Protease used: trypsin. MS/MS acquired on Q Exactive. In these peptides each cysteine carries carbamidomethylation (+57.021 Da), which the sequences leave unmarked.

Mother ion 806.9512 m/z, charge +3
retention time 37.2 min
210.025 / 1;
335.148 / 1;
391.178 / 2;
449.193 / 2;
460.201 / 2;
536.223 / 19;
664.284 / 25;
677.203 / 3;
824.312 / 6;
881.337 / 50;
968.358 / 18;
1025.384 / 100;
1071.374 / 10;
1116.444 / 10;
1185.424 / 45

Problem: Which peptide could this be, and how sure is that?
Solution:
#1 FGWCGTSCDYCGSGCQSNCR (99%)

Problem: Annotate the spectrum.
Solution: 335.148 -> y2 | 391.178 -> b3 | 449.193 -> y3 | 536.223 -> y4 | 664.284 -> y5 | 824.312 -> y6 | 881.337 -> y7 | 968.358 -> y8 | 1025.384 -> y9 | 1071.374 -> b9 | 1185.424 -> y10